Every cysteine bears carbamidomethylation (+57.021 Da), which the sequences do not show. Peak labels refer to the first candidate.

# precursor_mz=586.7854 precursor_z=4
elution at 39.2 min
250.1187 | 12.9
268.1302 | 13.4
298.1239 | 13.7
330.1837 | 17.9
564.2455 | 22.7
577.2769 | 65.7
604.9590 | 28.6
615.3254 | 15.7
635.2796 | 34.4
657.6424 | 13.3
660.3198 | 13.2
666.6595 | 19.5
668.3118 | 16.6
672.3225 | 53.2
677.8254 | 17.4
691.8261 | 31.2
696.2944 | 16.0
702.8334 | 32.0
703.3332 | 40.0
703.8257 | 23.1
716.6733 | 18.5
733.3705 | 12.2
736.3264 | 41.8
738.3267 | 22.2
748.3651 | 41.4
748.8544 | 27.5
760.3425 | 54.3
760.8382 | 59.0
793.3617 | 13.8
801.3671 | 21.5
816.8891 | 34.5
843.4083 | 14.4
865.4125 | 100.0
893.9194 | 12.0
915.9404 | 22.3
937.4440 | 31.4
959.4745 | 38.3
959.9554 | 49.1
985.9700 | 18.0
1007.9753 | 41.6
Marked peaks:
y4	564.2455
y5 +A	635.2796
y6 +T	736.3264
y13^2	760.3425
y14^2 +L	816.8891
y15^2 +P	865.4125
y16^2 +T	915.9404
y18^2 +PS	1007.9753
b3 +VVM	330.1837
b6 +PST	615.3254
y13^2 iso1	760.8382
Candidate: VVMPSTPLDAYGLLITACQEK + a calcium ion in place of two protons (+37.947 Da) (site open) - 40% / something unlisted - 60%
Precursor neutral mass: 2343.112 Da

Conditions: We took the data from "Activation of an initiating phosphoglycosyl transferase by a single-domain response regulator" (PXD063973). The sample was obtained from Myxococcus xanthus DK 1622. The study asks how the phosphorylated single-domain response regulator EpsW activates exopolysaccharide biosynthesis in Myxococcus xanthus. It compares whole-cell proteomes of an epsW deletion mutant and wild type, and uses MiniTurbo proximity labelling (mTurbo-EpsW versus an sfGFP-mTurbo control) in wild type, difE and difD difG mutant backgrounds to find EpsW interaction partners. Sample conditions: strain: DK1622 background; material: cells. The sample was digested using trypsin. Which instrument and fragmentation? Orbitrap Exploris 480 and HCD.